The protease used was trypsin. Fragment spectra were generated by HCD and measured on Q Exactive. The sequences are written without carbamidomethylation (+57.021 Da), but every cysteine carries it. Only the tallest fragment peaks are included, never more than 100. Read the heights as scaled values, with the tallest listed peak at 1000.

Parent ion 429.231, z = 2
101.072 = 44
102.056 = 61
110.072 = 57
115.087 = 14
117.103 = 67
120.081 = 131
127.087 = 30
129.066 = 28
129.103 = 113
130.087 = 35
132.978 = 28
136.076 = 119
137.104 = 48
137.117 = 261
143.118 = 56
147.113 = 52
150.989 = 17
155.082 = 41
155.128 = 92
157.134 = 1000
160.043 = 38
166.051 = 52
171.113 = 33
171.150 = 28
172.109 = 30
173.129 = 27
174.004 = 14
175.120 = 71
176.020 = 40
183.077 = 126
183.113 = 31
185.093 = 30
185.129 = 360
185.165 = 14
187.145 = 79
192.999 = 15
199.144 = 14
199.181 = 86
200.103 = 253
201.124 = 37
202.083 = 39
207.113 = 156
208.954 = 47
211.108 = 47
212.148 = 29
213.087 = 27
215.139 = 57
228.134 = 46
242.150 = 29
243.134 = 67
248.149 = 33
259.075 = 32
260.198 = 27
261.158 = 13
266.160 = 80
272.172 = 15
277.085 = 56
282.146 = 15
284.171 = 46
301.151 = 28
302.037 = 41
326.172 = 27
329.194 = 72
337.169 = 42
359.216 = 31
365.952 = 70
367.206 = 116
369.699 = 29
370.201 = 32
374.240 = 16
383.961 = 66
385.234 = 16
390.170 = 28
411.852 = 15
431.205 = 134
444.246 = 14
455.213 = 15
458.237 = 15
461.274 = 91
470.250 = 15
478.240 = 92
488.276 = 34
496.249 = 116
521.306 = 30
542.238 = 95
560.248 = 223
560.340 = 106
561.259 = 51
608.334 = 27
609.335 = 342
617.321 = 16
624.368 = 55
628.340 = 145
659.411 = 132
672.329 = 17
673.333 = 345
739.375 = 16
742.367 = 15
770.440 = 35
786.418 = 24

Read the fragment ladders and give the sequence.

Precursor m/z 429.231, charge 2+, neutral mass 856.447 Da.

y ladder (C-terminus first), start = water + proton (19.018):
y1 155.128: +136.110 = K(+8.01)
y2 284.171: +129.043 = E
y3 431.205: +147.034 = M(+15.99)
y4 560.248: +129.043 = E
y5 673.333: +113.085 = L/I
y6 786.418: +113.085 = L/I
Remaining mass between the last y ion and MH+: 71.04 = A

The matched peptide reads ALIEM(ox)EK(+8) and has a calculated mass of 856.446 Da. Telling L from I takes more than these masses.

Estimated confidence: 99%
Fragment annotation: a2 157.134 | b2 185.129 | y5 673.333 | y5-CH4SO 609.335 | y1-H2O 137.117 | y4 560.248 | y3 431.205 | y4-CH4SO 496.249 | y3-CH4SO 367.206 | y4-H2O 542.238 | y1 155.128 | y2-H2O 266.160 | immonium E 102.056 | y2 284.171 | y5(2+) 337.169 | int(IEM(ox)) 390.170 | y6 786.418